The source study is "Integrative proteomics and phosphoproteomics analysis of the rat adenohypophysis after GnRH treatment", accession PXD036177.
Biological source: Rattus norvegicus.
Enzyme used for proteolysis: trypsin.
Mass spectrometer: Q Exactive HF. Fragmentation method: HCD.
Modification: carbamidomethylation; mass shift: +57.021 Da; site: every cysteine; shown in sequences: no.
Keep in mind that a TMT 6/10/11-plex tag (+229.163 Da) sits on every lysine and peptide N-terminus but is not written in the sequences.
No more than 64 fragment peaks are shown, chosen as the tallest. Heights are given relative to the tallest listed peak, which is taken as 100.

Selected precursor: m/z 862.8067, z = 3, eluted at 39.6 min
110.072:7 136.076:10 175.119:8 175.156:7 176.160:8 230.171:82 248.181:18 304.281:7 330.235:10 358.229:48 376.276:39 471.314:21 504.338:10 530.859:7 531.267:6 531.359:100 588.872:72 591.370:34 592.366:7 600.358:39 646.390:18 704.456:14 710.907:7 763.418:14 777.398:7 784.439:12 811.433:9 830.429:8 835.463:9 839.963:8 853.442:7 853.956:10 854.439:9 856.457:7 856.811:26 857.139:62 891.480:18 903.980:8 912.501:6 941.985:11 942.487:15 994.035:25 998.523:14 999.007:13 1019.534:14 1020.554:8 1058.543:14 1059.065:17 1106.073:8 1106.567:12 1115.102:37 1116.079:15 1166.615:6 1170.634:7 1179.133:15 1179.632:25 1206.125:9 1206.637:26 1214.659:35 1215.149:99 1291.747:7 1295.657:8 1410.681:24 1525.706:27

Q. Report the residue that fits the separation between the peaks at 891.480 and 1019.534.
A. That is a gap of 128.054, so it matches glutamine (Q) (residue mass 128.059).

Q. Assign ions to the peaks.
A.
mz,ion
136.076,imm(Y)
230.171,whole tag
330.235,a1
358.229,b1
376.276,y1
471.314,b2
504.338,y2
531.359,y5²⁺
588.872,y6²⁺
591.370,y3
600.358,b3
646.390,y7²⁺
704.456,y4
710.907,y8²⁺
763.418,b4
784.439,y9²⁺
839.963,y10-NH3²⁺
856.811,prec-H2O³⁺
857.139,prec-NH3³⁺
891.480,b5
903.980,y11-NH3²⁺
912.501,y11²⁺
941.985,b11²⁺
942.487,b11²⁺ M+1
994.035,y12²⁺
998.523,b12²⁺
1019.534,b6
1058.543,y13²⁺
1106.073,b14²⁺
1106.567,y14-NH3²⁺
1115.102,y14²⁺
1166.615,b7
1291.747,y7
1295.657,b8
1410.681,b9
1525.706,b10

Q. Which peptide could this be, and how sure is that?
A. QLEYQQFEDDKLSQK
Conf.: high
Competing matches: none in contention

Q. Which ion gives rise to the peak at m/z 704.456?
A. The ion y4 gives the peak at m/z 704.456; it corresponds to the last 4 residues (LSQK), charge 1+.